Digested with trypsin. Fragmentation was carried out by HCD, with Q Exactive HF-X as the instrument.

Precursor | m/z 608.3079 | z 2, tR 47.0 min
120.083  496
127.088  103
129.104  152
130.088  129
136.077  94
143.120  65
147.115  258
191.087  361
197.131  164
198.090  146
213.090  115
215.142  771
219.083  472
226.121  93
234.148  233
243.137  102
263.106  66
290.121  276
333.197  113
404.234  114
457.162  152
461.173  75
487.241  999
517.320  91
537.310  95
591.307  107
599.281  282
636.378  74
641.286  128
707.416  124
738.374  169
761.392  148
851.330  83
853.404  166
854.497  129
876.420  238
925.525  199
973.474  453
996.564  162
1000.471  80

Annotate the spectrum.
y1 = 147.115, y2 = 333.197, y3 = 404.234, y4 = 517.320, y6 = 761.392, y7 = 876.420, y8 = 973.474, y8^2 = 487.241, b2 = 243.137, y1-H2O = 129.104, y1-NH3 = 130.088, a2 = 215.142, internal PD = 213.090, internal PDED = 457.162, internal PDEDIA = 641.286

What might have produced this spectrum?
- EIPDEDIAWK | firm
Likely interfering peptide: QSFDFDEISK, charge 2, m/z 608.29; its peaks: y2 = 234.148, y5 = 591.307, y6 = 738.374, y7 = 853.404, y8 = 1000.471